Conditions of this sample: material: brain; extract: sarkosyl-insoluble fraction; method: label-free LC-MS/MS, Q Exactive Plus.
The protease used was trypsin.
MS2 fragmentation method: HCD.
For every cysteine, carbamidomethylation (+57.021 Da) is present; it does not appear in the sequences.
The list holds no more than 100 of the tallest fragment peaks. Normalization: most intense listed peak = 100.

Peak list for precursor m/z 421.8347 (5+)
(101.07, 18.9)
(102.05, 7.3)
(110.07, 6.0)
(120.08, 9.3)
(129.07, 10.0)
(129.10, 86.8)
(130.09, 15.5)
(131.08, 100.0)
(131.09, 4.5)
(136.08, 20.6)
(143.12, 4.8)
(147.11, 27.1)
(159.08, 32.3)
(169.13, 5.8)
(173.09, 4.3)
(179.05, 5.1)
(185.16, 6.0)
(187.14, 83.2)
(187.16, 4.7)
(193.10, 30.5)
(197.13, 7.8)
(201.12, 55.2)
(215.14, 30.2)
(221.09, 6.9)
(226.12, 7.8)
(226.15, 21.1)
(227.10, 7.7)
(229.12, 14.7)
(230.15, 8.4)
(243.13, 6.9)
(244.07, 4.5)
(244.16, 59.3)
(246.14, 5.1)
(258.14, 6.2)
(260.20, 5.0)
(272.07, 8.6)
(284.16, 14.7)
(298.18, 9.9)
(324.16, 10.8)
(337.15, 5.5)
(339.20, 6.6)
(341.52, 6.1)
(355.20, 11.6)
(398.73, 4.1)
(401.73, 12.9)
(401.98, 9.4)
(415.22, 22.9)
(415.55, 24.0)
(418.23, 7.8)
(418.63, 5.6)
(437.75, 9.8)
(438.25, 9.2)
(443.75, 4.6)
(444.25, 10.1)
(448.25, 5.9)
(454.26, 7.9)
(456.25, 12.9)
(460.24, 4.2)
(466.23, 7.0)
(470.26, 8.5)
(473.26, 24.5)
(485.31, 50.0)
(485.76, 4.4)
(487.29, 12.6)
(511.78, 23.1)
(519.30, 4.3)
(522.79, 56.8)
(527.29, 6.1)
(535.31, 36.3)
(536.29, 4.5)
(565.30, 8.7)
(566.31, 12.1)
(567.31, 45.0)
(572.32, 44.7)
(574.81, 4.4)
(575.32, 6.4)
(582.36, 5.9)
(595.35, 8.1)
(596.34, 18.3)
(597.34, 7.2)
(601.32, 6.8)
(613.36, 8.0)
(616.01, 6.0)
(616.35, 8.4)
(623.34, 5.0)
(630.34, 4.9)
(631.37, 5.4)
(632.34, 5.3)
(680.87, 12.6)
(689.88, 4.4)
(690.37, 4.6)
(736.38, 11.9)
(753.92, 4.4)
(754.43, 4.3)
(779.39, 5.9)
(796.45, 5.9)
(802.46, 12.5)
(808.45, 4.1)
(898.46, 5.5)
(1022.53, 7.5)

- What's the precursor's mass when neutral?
  Computed: 2104.137 Da. Method: (m/z − 1.00728) × 5.

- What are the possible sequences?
  SATIEPKEVKPETKPPEPK - 99%

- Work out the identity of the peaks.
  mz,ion
147.11,y1
244.16,y2
470.26,y4
567.31,y5
284.16,y5(2+)
796.45,y7
398.73,y7(2+)
511.78,y9(2+)
341.52,y9(3+)
689.88,y12(2+)
802.46,y14(2+)
535.31,y14(3+)
616.01,y16(3+)
159.08,b2
129.10,y1-H2O
130.09,y1-NH3
226.15,y2-H2O
339.20,y6-H2O(2+)
616.35,y11-H2O(2+)
680.87,y12-H2O(2+)
355.20,b4-H2O
131.08,a2
418.23,parent-H2O(5+)
324.16,int PPE
415.22,int ATIE
485.31,int KEVK
582.36,int PKEVK
102.05,immonium E
131.09,y1-NH3 13C
690.37,y12(2+) 13C

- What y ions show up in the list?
  y1, y2, y4, y5, y7, y9, y12, y14 and y16.

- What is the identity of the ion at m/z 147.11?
  The ion y1 gives the peak at m/z 147.11; it corresponds to the last residue (K), charge 1+.

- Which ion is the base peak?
  The signal at m/z 131.08 is annotated a2: the first 2 residues (SA), charge 1+, minus CO.